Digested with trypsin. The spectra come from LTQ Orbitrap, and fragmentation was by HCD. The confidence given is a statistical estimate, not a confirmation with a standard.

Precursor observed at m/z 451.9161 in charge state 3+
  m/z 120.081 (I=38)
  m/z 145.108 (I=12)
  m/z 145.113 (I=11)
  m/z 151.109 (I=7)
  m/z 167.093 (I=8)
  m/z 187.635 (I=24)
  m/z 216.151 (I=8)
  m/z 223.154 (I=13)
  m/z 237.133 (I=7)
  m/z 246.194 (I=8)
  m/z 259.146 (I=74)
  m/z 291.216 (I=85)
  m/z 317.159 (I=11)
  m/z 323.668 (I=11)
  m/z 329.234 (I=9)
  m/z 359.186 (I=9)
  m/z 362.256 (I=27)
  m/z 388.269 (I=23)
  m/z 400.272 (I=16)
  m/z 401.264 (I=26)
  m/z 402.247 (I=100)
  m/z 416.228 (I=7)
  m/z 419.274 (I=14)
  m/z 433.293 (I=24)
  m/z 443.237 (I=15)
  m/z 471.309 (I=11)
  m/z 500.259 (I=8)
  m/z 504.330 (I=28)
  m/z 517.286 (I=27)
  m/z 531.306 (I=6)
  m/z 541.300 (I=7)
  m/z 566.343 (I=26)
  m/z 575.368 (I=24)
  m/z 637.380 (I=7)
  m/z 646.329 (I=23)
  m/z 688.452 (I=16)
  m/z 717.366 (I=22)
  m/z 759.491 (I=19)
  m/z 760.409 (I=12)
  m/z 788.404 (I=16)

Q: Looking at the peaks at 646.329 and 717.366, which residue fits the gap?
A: Between the peaks lies a gap of 71.037, matching alanine (A), for which the residue mass is 71.037.

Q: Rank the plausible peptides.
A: [+144.1021]-RTDEAAFQK[+144.1021], 0.99

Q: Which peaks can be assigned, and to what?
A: y1 291.216, y2 419.274, y3 566.343, y4 637.380, b1^2 151.109, b3 517.286, b3^2 259.146, b4 646.329, b4^2 323.668, b5 717.366, b5^2 359.186, b6 788.404, y2-18 401.264, y2-17 402.247, b3-17 500.259, a6 760.409, imm(F) 120.081

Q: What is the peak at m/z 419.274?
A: The peak at m/z 419.274 is y2: the last 2 residues (QK), charge 1+.